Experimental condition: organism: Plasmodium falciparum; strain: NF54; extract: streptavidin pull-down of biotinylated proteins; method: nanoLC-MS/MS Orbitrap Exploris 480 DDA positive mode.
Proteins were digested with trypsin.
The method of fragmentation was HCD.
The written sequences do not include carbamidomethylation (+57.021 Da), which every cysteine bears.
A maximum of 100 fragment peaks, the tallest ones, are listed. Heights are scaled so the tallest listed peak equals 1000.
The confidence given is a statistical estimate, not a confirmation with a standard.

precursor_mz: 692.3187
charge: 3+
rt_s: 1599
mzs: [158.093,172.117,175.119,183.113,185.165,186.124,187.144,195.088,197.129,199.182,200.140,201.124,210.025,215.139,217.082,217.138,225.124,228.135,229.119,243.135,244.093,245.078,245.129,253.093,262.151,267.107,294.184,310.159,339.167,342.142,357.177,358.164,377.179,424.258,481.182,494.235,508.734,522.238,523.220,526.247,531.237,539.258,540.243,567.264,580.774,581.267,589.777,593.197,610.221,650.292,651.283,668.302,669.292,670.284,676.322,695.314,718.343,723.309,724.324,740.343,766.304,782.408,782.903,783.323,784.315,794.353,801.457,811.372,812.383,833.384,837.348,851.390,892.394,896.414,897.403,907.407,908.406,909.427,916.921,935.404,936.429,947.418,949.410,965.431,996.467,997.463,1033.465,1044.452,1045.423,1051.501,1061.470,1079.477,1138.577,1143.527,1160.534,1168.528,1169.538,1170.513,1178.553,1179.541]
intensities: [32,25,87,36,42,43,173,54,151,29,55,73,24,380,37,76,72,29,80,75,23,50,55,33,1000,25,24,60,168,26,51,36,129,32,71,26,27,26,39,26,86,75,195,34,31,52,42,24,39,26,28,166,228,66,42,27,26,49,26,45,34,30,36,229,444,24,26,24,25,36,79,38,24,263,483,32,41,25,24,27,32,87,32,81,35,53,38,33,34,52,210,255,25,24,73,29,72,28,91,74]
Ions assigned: y1-NH3 158.093, y1 175.119, int LN-CO 200.140, int LD-CO 201.124, a2 215.139, int DE-CO 217.082, b2-H2O 225.124, int LN 228.135, int LD 229.119, b2 243.135, int DE 245.078, int HD 253.093, y2 262.151, b3-H2O 339.167, b3 357.177, int LDE 358.164, y3 377.179, int HDNN 481.182, int NLEH 494.235, y4-H2O 522.238, y4-NH3 523.220, b9-H2O(2+) 531.237, y4 540.243, b10-H2O(2+) 580.774, b10-NH3(2+) 581.267, b10(2+) 589.777, y5-H2O 651.283, y5 669.292, y11(2+) 670.284, b12-NH3(2+) 695.314, y6-H2O 766.304, y6 784.315, b7-H2O 833.384, b7 851.390, y7 897.403, b15(2+) 907.407, y15-NH3(2+) 908.406, y15(2+) 916.921, b8-H2O 947.418, b8 965.431, y8 996.467, b9-H2O 1061.470, b9 1079.477, b10-H2O 1160.534, b10 1178.553
Best match: ELNLEHDNNVLDEYN(deam)SR
How sure: very high
PTMs: deamidation on N15 | Elemental formula: C86H131N25O35 | Intensity explained: 65% | Observed mass: 2073.934 Da | Residues the ladder does not order: E1-L2, L4-H6